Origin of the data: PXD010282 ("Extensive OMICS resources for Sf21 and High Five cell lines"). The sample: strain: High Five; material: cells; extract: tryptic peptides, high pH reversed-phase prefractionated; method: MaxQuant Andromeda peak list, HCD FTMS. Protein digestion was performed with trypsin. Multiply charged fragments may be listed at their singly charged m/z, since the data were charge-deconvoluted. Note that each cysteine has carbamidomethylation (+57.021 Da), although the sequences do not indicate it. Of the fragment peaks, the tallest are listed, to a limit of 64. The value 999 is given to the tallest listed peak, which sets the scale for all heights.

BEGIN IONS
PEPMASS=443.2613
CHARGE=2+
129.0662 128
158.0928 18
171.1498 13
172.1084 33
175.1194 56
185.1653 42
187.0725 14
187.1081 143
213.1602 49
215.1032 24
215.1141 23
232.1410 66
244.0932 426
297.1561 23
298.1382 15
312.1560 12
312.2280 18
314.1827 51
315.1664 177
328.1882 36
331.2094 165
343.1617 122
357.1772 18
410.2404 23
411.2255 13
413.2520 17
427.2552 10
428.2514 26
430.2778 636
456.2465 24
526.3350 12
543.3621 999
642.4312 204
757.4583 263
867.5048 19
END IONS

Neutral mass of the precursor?
M = (m/z − 1.00728) × 2 = 884.508 Da.

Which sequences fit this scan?
GADVIVVGR
Confidence: 99%
Also possible: none close

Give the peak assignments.
543.3621: y5 | 430.2778: y4 | 244.0932: b3 | 757.4583: y7 | 642.4312: y6 | 315.1664: a4 | 331.2094: y3 | 187.1081: internal-DV-CO | 129.0662: b2 | 343.1617: b4 | 232.1410: y2 | 175.1194: y1 | 314.1827: y3-NH3 | 213.1602: internal-VI | 185.1653: internal-VI-CO | 328.1882: internal-DVI | 428.2514: a5 | 456.2465: b5 | 215.1032: internal-DV | 215.1141: y2-NH3 | 158.0928: y1-NH3 | 312.2280: internal-VIV | 413.2520: y4-NH3 | 187.0725: internal-AD | 526.3350: y5-NH3 | 427.2552: internal-DVIV

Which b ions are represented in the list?
b2, b3, b4 and b5.

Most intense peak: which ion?
The peak at m/z 543.3621 is the ion y5, which here means the last 5 residues (IVVGR), charge 1+.